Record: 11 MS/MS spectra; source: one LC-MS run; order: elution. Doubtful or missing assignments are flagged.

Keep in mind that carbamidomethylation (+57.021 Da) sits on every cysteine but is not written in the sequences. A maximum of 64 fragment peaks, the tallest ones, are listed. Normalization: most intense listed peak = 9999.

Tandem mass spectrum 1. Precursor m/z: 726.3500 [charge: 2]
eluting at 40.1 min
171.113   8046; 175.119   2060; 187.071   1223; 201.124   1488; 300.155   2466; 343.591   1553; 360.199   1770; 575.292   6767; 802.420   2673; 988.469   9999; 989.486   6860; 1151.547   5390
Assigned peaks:
175.119	y1 +R
360.199	y3 +GQ
575.292	y5 +SQ
802.420	y7 +NL
1151.547	y10 +YGE
171.113	b2 +VA
300.155	b3 +E
187.071	internal GE
201.124	internal LS
Rank 1: VAEYGENLSQGQR as its M+1 isotope (prob. 99%)

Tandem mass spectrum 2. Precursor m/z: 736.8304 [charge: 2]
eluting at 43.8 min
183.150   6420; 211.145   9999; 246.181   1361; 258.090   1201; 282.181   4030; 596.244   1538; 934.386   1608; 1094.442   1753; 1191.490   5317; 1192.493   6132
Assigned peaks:
246.181	y2 +VK
934.386	y8
1094.442	y9 +C
1191.490	y10 +P
596.244	y10^2
211.145	b2 +PL
282.181	b3 +A
183.150	a2
258.090	internal PC
1192.493	y10+i
Rank 1: PLAPCAEDEEDVK (prob. 90%)

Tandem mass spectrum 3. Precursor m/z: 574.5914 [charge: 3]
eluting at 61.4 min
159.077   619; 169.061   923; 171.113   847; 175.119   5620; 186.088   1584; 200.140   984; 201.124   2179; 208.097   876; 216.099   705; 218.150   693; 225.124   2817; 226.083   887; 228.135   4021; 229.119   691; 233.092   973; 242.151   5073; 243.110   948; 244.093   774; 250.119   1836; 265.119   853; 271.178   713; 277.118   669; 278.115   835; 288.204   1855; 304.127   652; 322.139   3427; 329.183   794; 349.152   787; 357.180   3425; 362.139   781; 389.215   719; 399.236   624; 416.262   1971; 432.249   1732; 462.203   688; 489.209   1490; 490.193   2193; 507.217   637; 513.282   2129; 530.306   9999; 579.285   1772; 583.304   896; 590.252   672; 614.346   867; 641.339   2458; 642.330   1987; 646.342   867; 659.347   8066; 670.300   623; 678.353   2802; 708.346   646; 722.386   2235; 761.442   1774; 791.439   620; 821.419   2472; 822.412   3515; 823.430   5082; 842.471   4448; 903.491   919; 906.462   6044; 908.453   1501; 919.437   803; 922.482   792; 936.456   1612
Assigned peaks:
175.119	y1 +R
288.204	y2 +I
416.262	y3 +Q
530.306	y4 +N
659.347	y5 +E
822.412	y6 +Y
936.456	y7 +N
159.077	b2 +TG
322.139	b3 +Y
507.217	b5 +AN
271.178	y2-NH3
399.236	y3-NH3
513.282	y4-NH3
641.339	y5-H2O
919.437	y7-NH3
304.127	b3-H2O
489.209	b5-H2O
490.193	b5-NH3
186.088	internal AN
216.099	internal EN-CO
226.083	internal EN-H2O
242.151	internal QI
243.110	internal NQ
244.093	internal EN
250.119	internal NY-CO
278.115	internal NY
349.152	internal YAN
Rank 1: TGYANYDNYENQIR as its M+1 isotope (prob. 99%)

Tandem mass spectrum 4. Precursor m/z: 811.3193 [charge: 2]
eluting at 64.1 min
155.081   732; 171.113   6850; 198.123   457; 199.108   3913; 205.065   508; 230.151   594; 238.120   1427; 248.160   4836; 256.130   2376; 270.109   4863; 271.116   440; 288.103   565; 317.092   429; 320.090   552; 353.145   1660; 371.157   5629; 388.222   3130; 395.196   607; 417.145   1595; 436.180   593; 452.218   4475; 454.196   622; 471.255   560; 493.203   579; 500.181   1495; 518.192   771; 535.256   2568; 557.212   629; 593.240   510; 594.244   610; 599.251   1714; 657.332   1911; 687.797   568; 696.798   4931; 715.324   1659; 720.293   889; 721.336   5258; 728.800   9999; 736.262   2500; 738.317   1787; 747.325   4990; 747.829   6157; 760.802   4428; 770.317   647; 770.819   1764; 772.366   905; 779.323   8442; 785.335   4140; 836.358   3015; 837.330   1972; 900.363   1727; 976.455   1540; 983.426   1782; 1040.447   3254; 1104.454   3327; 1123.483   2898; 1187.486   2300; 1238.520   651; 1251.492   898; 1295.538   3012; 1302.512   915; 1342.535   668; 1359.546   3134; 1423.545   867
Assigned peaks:
248.160	y2 +TK
599.251	y5 +M[+31.9898]GM
785.335	y6 +W
900.363	y7 +D
1104.454	y9 +GF
1251.492	y10 +M[+15.9949]
1423.545	y12 +GD
760.802	y13^2 +P
199.108	b2 +TP
256.130	b3 +G
371.157	b4 +D
518.192	b5 +M[+15.9949]
230.151	y2-H2O
1187.486	y10-CH4SO
1302.512	y11-CH4SO
1359.546	y12-CH4SO
728.800	y13-CH4SO^2
238.120	b3-H2O
353.145	b4-H2O
454.196	b5-CH4SO
500.181	b5-H2O
171.113	a2
779.323	prec-CH4SO^2
270.109	internal PGD
320.090	internal GDM[+15.9949]
417.145	internal PGDM[+15.9949]
Rank 1: TPGDM[+15.9949]GFDWM[+31.9898]GMTK (prob. 55%); TPGDM[+15.9949]GFDWMGM[+31.9898]TK (prob. 30%)

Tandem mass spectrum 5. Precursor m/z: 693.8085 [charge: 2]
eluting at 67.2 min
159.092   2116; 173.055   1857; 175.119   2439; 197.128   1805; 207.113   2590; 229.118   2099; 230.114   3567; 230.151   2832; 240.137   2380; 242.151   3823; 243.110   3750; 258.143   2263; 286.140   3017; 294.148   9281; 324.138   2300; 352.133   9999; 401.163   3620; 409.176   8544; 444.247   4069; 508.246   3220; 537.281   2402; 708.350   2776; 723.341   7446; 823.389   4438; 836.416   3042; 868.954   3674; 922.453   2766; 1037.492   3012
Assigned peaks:
294.148	y2 +M[+15.9949]K
409.176	y3 +D
508.246	y4 +V
708.350	y6 +TV
823.389	y7 +D
173.055	b2 +N[+0.9840]G
286.140	b3 +L
401.163	b4 +D
230.151	y2-CH4SO
444.247	y4-CH4SO
922.453	y8-CH4SO
258.143	a3
Rank 1: N[+0.9840]GLDYDTVVDM[+15.9949]K (prob. 98%)

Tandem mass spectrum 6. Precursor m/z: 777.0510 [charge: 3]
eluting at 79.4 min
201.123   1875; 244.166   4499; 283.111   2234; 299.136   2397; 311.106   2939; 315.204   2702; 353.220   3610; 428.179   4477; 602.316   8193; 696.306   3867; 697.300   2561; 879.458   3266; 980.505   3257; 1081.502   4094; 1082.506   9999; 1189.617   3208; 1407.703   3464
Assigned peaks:
244.166	y2 +PK
315.204	y3 +A
602.316	y6 +GTE
311.106	b2 +M[+15.9949]Y
696.306	b6
283.111	a2
299.136	internal PSN
428.179	internal PSNE
Rank 1: M[+15.9949]YTQGVIIPSNETYIGTEAPK as its M+1 isotope (prob. 80%); M[+15.9949]YTQGVIIPSN[+0.9840]ETYIGTEAPK (prob. 10%)

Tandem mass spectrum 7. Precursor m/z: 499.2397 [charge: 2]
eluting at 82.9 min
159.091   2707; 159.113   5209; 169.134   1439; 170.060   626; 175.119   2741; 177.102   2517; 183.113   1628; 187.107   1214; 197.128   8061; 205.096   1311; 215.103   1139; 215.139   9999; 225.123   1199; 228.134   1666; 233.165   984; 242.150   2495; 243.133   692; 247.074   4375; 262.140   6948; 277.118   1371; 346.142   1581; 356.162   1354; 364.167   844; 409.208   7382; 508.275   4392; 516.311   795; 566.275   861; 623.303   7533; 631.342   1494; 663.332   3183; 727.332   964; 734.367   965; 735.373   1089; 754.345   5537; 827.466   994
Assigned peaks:
262.140	y2 +DK
409.208	y3 +F
508.275	y4 +V
623.303	y5 +D
754.345	y6 +M
243.133	b2 +EL
225.123	b2-H2O
356.162	b3-H2O
215.139	a2
187.107	internal DV-CO
215.103	internal DV
247.074	internal MD
346.142	internal MDV
Rank 1: ELMDVFDK as its M+1 isotope (prob. 99%)

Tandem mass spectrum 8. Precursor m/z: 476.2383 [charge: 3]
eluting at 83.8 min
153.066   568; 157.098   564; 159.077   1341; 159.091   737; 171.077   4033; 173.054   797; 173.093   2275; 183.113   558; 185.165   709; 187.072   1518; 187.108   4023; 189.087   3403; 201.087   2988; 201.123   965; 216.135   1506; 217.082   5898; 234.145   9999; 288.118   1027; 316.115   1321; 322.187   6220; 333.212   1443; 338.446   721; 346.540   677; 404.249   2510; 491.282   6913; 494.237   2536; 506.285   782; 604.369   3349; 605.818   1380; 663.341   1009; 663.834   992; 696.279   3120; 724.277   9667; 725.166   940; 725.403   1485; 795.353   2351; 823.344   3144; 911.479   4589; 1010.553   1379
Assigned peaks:
234.145	y2 +SK
333.212	y3 +V
404.249	y4 +A
491.282	y5 +S
604.369	y6 +L
911.479	y9 +GE[+21.9819]V
1010.553	y10 +V
605.818	y12^2 +AE
663.341	y13^2 +D
217.082	b2 +TD
288.118	b3 +A
724.277	b7
823.344	b8 +V
216.135	y2-H2O
189.087	a2
696.279	a7
795.353	a8
157.098	internal VG
159.077	internal SA
173.093	internal AE-CO
183.113	internal LS-H2O
187.072	internal DA
187.108	internal VS
201.087	internal AE
201.123	internal LS
316.115	internal DAE
Rank 1: TDAEVGEVLSAVSK and a sodium ion in place of a proton (+21.982 Da), position not fixed by the fragments (prob. 90%)

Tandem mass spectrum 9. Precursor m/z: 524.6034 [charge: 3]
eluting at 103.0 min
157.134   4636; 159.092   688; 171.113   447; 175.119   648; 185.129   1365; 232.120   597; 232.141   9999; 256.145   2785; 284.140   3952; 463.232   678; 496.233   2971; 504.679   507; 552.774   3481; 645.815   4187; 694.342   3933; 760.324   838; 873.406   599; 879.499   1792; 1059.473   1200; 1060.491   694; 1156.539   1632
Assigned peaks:
175.119	y1 +R
232.141	y2 +G
496.233	y9^2
552.774	y10^2 +L
645.815	y11^2 +W
694.342	y12^2 +P
463.232	y12^3
185.129	b2 +AL
157.134	a2
256.145	internal PW-CO
284.140	internal PW
159.092	imm(W)
Rank 1: ALPWLPNPSNLDGR with a sodium ion in place of a proton (+21.982 Da) (unlocalised) (prob. 40%)

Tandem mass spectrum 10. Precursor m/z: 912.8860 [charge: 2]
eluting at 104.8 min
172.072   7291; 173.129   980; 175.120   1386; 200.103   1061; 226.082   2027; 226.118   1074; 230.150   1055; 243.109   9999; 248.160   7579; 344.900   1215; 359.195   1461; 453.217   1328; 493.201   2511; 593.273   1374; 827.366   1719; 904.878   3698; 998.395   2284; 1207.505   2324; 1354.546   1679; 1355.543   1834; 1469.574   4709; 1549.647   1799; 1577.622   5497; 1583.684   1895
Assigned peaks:
248.160	y2 +TK
593.273	y5 +SEE
827.366	y7 +SF
1207.505	y10 +GWD[+21.9819]
1354.546	y11 +F
1469.574	y12 +D
172.072	b2 +NG
243.109	b3 +A
998.395	b9
1577.622	b14
230.150	y2-H2O
359.195	y3-H2O
226.082	b3-NH3
453.217	b5-H2O
1355.543	y11+i
Rank 1: NGALDFGWDSFSEETK, carrying a sodium ion in place of a proton (+21.982 Da) at an undetermined site (prob. 90%)

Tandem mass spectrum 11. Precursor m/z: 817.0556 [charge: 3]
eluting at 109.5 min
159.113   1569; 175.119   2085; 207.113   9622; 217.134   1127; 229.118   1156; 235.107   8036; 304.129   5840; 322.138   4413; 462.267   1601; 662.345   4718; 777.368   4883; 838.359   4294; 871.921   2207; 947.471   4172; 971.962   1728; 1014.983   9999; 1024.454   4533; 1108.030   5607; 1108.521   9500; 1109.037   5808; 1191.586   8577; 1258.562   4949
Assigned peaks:
175.119	y1 +R
462.267	y4 +SVT
662.345	y6 +AE
777.368	y7 +D
947.471	y9 +GL
1191.586	y11 +PF
1014.983	y19^2
1108.030	y21^2 +SV
235.107	b2 +YA
322.138	b3 +S
1258.562	b12
304.129	b3-H2O
207.113	a2
229.118	internal LD
Rank 1: YASVSAESNVLDPFGLDAESVTR with a sodium ion in place of a proton (+21.982 Da); the site is not settled (prob. 40%)

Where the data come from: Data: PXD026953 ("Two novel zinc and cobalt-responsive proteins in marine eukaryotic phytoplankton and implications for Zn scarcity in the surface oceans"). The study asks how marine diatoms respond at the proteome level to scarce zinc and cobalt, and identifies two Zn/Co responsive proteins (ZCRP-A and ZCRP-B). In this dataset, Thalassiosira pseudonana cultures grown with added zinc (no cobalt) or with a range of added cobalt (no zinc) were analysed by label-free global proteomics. Sample conditions: organism: Thalassiosira pseudonana; strain: CCMP1335; material: whole cells; treatment: cobalt added (no zinc); time: log phase; medium: EDTA-buffered trace metal seawater medium. Digestion protease: trypsin. Analysis was carried out on Q Exactive.